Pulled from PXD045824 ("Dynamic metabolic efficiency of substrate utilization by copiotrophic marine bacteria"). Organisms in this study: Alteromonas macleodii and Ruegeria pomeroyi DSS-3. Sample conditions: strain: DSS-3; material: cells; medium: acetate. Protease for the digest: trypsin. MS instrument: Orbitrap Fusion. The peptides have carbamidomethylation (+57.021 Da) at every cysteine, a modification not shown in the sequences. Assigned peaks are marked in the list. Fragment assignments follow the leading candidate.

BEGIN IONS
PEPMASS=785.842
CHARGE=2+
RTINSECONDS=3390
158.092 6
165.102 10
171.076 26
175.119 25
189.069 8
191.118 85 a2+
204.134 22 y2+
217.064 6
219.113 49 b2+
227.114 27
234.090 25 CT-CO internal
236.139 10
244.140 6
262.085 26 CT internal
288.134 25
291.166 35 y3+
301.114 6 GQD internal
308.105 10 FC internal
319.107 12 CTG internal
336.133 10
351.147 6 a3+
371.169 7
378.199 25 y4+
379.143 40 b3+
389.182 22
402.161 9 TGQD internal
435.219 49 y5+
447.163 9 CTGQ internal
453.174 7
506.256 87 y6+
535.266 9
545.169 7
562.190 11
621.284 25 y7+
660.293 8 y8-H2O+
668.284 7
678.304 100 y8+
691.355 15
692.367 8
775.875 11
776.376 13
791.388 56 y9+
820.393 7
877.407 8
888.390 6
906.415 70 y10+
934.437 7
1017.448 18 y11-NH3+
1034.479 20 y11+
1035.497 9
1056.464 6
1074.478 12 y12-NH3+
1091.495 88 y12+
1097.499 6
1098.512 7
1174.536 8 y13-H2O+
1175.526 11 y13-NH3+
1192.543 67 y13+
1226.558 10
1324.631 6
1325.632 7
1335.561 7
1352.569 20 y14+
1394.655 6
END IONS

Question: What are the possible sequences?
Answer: AFCTGQDLGDAGSSGK
Match probability: 99%
Further peaks fit a co-eluting peptide: SRVQNYEGVCISR (2+), giving 175.119 (y1+); 244.140 (b2+); 535.266 (y4+); 691.355 (y6+); 820.393 (y7+); 934.437 (b8+); 1097.499 (y9+); 1324.631 (y11+)